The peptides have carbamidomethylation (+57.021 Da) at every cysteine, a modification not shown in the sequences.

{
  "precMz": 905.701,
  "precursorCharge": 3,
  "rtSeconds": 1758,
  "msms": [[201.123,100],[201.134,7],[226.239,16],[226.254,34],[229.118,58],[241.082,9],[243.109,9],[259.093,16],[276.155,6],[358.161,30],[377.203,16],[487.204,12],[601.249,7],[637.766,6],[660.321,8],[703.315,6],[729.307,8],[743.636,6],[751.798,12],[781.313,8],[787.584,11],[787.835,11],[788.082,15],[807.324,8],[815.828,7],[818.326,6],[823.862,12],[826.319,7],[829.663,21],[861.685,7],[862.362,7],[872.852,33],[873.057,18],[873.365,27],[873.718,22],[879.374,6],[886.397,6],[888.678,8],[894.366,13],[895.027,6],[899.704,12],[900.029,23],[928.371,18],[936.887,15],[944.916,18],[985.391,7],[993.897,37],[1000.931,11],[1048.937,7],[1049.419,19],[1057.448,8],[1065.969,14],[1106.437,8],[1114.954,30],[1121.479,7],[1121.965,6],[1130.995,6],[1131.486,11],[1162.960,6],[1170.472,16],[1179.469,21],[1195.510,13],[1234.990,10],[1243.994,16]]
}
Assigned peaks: 276.155 y(2) +EK; 377.203 y(3) +T; 886.397 y(7); 751.798 y(12)^2; 815.828 y(13)^2 +Q; 872.852 y(14)^2 +N; 936.887 y(15)^2 +Q; 993.897 y(16)^2 +N; 1114.954 y(18)^2 +NQ; 1179.469 y(19)^2 +E; 1243.994 y(20)^2 +E; 829.663 y(20)^3; 229.118 b(2) +DL; 358.161 b(3) +E; 487.204 b(4) +E; 601.249 b(5) +N; 729.307 b(6) +Q; 660.321 y(6)-98; 807.324 y(13)-17^2; 823.862 y(14)-98^2; 928.371 y(15)-17^2; 944.916 y(16)-98^2; 985.391 y(16)-17^2; 1049.419 y(17)-17^2; 1065.969 y(18)-98^2; 1106.437 y(18)-17^2; 1170.472 y(19)-18^2; 1234.990 y(20)-18^2; 826.319 b(7)-17; 1195.510 b(10)-18; 201.123 a(2); 899.704 precursor-18^3; 900.029 precursor-17^3; 241.082 internal EE-18; 243.109 internal NQ; 259.093 internal EE
Candidate: DLEENQNQNQNDEEEKDS[Phospho]VTEK
Probability correct: 0.98
Mods: phosphorylation on S18
Formula: C103H164N31O53P
Explained intensity: 69%

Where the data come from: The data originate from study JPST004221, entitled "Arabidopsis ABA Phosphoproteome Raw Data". The sample is from Arabidopsis thaliana. The study tracks how the Arabidopsis phosphoproteome responds to abscisic acid over time in shoots and roots. Two-week-old wild-type Col-0 seedlings were treated with 50 µM ABA for 0, 15, 30 and 90 min, with three independent biological replicates per condition. Experimental condition: strain: Col-0; genotype: wild type; material: root; treatment: abscisic acid (ABA); dose: 50 µM; time: 0 min; extract: phosphopeptide enrichment (HAMMOC). The proteins had been digested by trypsin. Which instrument and fragmentation? Q Exactive and HCD.